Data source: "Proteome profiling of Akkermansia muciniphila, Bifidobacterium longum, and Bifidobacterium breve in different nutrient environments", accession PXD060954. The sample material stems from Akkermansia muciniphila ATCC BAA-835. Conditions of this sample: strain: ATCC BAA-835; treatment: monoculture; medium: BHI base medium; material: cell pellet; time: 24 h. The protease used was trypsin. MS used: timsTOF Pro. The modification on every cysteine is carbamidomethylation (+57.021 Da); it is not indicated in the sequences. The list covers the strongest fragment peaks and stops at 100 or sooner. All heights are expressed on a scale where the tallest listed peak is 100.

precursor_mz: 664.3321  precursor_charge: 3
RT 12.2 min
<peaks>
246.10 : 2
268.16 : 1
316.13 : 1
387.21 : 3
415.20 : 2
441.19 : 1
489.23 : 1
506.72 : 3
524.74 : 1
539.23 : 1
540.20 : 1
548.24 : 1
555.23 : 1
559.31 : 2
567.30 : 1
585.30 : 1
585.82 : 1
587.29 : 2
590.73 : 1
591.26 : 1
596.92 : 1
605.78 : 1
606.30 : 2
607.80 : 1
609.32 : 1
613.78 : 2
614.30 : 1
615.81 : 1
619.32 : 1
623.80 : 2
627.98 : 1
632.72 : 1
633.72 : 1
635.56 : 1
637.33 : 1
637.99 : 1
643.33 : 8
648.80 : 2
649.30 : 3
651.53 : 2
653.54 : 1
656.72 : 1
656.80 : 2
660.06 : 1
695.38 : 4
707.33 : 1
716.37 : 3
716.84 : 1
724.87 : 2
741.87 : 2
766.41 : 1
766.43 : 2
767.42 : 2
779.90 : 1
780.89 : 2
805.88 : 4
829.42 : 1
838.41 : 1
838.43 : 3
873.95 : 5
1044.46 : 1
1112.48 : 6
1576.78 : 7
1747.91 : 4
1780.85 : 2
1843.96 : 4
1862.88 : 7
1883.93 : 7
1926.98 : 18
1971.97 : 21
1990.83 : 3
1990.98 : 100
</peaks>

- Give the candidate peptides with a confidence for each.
  M(+15.99)PAVQEMAHTLAGKEPHK
Match confidence: 0.99

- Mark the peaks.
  {"b3": 316.13, "a4": 387.21, "b4": 415.20, "b10-NH3++": 548.24, "y10++": 559.31, "y11-H2O++": 585.82, "b12++": 648.80, "y6": 695.38, "y13-NH3++": 716.37, "y13++": 724.87, "y7": 766.43, "y14-H2O++": 779.90, "b15++": 805.88, "y15-H2O++": 829.42, "y15++": 838.43, "y16++": 873.95, "b10": 1112.48, "y14": 1576.78, "y17": 1843.96, "precursor": 1990.98}

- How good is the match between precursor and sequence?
  The error is -1.0 ppm, given a calculated m/z of 664.3328.

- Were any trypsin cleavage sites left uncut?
  Count: 1. Location: after K14.